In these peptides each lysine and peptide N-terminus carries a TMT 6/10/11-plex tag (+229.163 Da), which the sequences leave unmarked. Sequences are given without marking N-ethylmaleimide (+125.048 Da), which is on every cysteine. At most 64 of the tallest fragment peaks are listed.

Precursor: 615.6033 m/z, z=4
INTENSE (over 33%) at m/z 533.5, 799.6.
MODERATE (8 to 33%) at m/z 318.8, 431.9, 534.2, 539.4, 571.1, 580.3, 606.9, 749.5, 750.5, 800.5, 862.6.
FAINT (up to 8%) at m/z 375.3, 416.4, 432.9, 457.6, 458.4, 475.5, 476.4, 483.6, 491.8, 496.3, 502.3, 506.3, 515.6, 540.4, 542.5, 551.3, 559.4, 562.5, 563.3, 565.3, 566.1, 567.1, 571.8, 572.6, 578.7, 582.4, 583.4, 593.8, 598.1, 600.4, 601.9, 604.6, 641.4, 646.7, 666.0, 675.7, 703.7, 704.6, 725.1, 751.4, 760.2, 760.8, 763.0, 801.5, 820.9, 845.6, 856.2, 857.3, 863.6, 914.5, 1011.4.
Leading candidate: IPVPILPGLPM(ox)NNHGNYIVR, probability 90%
Share of listed intensity explained: 64%
Bonds covered: 5 of 19
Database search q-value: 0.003
Protein match: Electron transfer flavoprotein-ubiquinone oxidoreductase, mitochondrial (Etfdh, Q921G7)
Protein positions: 155-174
Organism: Mus musculus
Residues the ladder does not order: I1-V3, P7-L9, P10-R20
Explained peaks: 799.6: y14^2+; 533.5: y14^3+; 749.5: b5; 862.6: b6; 431.9: b6^2+; 571.1: y15^3+; 318.8: b4^2+; 750.5: b5 M+1; 539.4: b3; 666.0: y11^2+; 863.6: b6 M+1; 856.2: y15^2+; 540.4: b3 M+1

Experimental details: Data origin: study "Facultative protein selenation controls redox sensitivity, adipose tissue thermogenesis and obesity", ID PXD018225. The sample is from Mus musculus. Cleavage enzyme: trypsin. Recorded with CID fragmentation (instrument: LTQ Orbitrap Velos). Expect fragment mass errors of up to 0.5 m/z.